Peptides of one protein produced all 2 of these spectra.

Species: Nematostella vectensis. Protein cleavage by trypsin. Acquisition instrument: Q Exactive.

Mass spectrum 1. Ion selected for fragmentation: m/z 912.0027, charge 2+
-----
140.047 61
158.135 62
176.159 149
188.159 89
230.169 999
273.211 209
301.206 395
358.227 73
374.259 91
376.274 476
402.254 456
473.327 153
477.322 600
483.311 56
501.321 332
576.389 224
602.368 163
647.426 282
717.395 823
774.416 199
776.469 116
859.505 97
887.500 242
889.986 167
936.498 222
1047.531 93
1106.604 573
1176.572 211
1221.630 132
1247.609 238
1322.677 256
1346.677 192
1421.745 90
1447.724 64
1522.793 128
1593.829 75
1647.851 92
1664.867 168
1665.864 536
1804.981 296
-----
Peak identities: {"y_1": 376.274, "y_2": 477.322, "y_3": 576.389, "y_4": 647.426, "y_5": 776.469, "y_6": 936.498, "y_8": 1106.604, "y_9": 1221.630, "y_10": 1322.677, "y_11": 1421.745, "y_12": 1522.793, "b_1": 301.206, "b_2": 402.254, "b_3": 501.321, "b_4": 602.368, "b_5": 717.395, "b_6": 774.416, "b_7": 887.500, "b_8": 1047.531, "b_9": 1176.572, "b_10": 1247.609, "b_11": 1346.677, "b_12": 1447.724, "b_3-H2O": 483.311, "a_1": 273.211, "a_2": 374.259, "a_3": 473.327, "a_7": 859.505, "intact tag": 230.169}
Top candidate: [TMT6plex]-ATVTDGLC[Carbamidomethyl]EAVTK[TMT6plex]
How sure: near certain, 99%

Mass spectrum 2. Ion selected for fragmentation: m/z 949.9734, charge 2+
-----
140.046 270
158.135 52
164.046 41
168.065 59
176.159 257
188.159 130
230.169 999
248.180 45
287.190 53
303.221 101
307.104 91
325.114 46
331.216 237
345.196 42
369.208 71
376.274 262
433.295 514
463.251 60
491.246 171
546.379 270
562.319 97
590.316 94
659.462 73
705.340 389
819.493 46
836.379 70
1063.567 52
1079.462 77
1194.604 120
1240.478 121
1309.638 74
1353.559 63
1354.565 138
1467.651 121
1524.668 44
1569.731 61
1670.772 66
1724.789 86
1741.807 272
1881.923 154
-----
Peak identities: {"y_1": 376.274, "y_2": 433.295, "y_3": 546.379, "y_4": 659.462, "y_5": 819.493, "y_7": 1063.567, "y_8": 1194.604, "y_9": 1309.638, "b_1": 331.216, "b_2": 491.246, "b_3": 590.316, "b_4": 705.340, "b_5": 836.379, "b_8": 1240.478, "b_9": 1353.559, "a_1": 303.221, "a_2": 463.251, "a_3": 562.319, "intact tag": 230.169}
Top candidate: [TMT6plex]-TC[Carbamidomethyl]VDMN[Deamidated]EC[Carbamidomethyl]ILGK[TMT6plex]
How sure: very likely, 90%

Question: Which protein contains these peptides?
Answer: Uncharacterized protein (NEMVEDRAFT_v1g212, A7SBZ1).

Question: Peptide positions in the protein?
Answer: TCVDMNECILGK (119-130), ATVTDGLCEAVTK (578-590).

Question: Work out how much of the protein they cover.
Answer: 25 of the 727 residues, or 3%.